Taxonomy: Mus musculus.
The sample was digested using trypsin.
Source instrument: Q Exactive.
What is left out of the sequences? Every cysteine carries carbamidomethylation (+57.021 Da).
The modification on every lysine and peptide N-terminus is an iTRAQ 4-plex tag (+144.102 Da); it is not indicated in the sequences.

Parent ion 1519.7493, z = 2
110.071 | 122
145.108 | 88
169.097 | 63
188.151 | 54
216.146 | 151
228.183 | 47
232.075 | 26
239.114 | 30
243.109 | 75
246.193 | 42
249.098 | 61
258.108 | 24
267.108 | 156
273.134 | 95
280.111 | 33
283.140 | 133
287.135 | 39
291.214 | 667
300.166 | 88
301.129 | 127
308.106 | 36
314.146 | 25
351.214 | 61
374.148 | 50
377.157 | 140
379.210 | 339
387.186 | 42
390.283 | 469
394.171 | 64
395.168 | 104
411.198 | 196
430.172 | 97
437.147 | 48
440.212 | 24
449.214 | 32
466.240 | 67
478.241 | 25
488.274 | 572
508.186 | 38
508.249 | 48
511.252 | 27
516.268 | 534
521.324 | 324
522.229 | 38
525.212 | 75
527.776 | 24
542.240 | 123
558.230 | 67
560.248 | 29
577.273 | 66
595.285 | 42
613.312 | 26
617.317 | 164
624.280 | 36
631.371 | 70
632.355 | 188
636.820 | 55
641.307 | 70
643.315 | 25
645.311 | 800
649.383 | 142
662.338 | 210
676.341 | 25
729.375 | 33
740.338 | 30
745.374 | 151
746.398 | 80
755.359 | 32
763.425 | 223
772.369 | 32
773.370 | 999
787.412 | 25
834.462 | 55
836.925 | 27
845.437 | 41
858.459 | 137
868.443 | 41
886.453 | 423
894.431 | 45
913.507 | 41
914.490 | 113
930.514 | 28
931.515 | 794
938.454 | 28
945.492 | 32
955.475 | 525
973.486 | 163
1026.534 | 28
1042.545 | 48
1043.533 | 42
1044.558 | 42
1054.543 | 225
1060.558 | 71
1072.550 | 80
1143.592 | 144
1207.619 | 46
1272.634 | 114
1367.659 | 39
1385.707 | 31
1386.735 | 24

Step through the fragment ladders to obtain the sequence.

Charge 2+ and m/z 1519.7493 put the neutral mass of the precursor at 3037.484 Da.

Stepping through the y ions from the C-terminus, beginning from water plus a proton (19.018):
y1 291.214: +272.196 = K(+144.10)
y2 390.283: +99.069 = V
y3 521.324: +131.041 = M
y4 649.383: +128.059 = Q
y5 763.425: +114.042 = N
y6 834.462: +71.037 = A
y7 931.515: +97.053 = P
y8 1060.558: +129.043 = E
y9 1207.619: +147.061 = F
y10 1367.659: +160.040 = C(+57.02)
The last y ion falls 1670.83 short of MH+, which corresponds to a gap, not read here

b ladder, read from the N-terminal end, beginning with a proton (1.007):
b1 216.146: +215.139 = A with the terminal +144.10
b2 379.210: +163.064 = Y
b3 516.268: +137.058 = H
b4 645.311: +129.043 = E
b5 773.370: +128.059 = Q
b6 886.453: +113.083 = L/I
b7 973.486: +87.033 = S
b8 1072.550: +99.064 = V
b9 1143.592: +71.042 = A
b10 1272.634: +129.042 = E
b11 1385.707: +113.073 = L/I

Across the two ladders, b 1385.707 to the complement of y 1367.659: 286.13 = a gap, not read here

Result: AYHEQLSVAEL[286.13 Da]CFEPANQMVK, incomplete where a mass is shown. L is written for L/I.

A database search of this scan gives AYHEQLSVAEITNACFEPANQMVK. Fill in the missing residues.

The gap of 286.13 is TNA, calculated 286.128.
The whole peptide comes to 3037.488 Da, against 3037.484 measured.

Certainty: 0.99
Explained peaks:
ion	m/z
imm H	110.07
whole tag	145.11
int PA	169.10
a1	188.15
b1	216.15
int AC	232.08
int HE-CO	239.11
int NQ	243.11
int HE-H2O	249.10
int EQ	258.11
int HE	267.11
int YH-CO	273.13
int CF-CO	280.11
int PAN	283.14
int TNA	287.14
y1	291.21
int YH	301.13
int CF	308.11
int ANQ	314.15
a2	351.21
int NQM	374.15
int HEQ-H2O	377.16
b2	379.21
int SVAE	387.19
y2	390.28
int HEQ	395.17
int PANQ	411.20
int YHE	430.17
int CFE	437.15
a3	488.27
int ACFE	508.19
int HEQL	508.25
b3	516.27
y3	521.32
int PANQM	542.24
int YHEQ	558.23
a4	617.32
y4-H2O	631.37
y4-NH3	632.36
int PANQMV	641.31
b4	645.31
y4	649.38
a5	745.37
y5-NH3	746.40
b5-H2O	755.36
y5	763.43
b5	773.37
y6	834.46
a6	858.46
b6-H2O	868.44
b6	886.45
y7-NH3	914.49
y7	931.52
a7	945.49
b7-H2O	955.48
b7	973.49
y8-H2O	1042.55
y8-NH3	1043.53
a8	1044.56
b8-H2O	1054.54
y8	1060.56
b8	1072.55
b9	1143.59
y9	1207.62
b10	1272.63
y10	1367.66
b11	1385.71